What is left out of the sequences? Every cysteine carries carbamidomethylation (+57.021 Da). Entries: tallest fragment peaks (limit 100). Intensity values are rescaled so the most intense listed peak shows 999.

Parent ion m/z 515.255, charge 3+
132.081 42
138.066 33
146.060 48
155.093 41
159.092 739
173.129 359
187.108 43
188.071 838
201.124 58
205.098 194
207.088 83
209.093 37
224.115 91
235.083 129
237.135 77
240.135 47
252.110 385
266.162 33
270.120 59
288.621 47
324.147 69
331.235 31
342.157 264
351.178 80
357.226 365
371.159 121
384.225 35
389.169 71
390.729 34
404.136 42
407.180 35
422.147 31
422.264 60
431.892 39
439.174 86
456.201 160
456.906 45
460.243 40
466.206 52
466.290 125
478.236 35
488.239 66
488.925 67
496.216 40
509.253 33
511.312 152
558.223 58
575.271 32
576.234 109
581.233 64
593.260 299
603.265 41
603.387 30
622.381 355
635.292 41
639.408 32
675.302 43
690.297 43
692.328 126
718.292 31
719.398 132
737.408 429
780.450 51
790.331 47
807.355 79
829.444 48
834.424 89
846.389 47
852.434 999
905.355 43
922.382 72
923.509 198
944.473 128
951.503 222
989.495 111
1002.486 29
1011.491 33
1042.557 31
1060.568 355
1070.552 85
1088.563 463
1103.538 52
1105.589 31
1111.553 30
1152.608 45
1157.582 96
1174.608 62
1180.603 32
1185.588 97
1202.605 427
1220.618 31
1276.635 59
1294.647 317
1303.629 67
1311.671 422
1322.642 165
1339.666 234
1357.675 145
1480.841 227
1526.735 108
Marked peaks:
205.098: y1
342.157: y2
456.201: y3
593.260: y4
692.328: y5
807.355: y6
922.382: y7
201.124: b2
357.226: b3
622.381: b5
737.408: b6
852.434: b7
951.503: b8
1088.563: b9
1202.605: b10
1339.666: b11
324.147: y2-H2O
439.174: y3-NH3
576.234: y4-NH3
288.621: y4-NH3++
675.302: y5-NH3
790.331: y6-NH3
905.355: y7-NH3
719.398: b6-H2O
834.424: b7-H2O
1070.552: b9-H2O
1185.588: b10-NH3
1322.642: b11-NH3
173.129: a2
923.509: a8
1060.568: a9
1174.608: a10
1311.671: a11
509.253: precursor-H2O+++
224.115: int. HN-CO
237.135: int. VH
252.110: int. HN
266.162: int. HK
351.178: int. VHN
389.169: int. HNH
422.264: int. RHK
466.206: int. DVHN
488.239: int. VHNH
496.216: int. HKDD
159.092: Imm-W
Putative peptide: SIRHKDDVHNHW [0.99]
Mods: none | Elemental formula: C67H98N24O19 | Share of listed intensity explained: 67% | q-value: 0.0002 | Measured neutral mass: 1542.743 Da | Stretches of unproven order: S1-I2, H4-K5

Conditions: The sample derives from Caenorhabditis elegans. Sample conditions: strain: syp-4::ha(ie29); gfp::cosa-1(meIs8); genotype: HA-tagged SYP-4, GFP-tagged COSA-1; material: meiotic nuclei from germline; time: young adult (48 hours after L1); medium: peptone-enriched nematode growth medium with E. coli OP50; treatment: bait: anti-HA antibody (SYP-4::HA); extract: anti-HA immunoprecipitation, in-gel digestion. Proteins were proteolysed with chymotrypsin.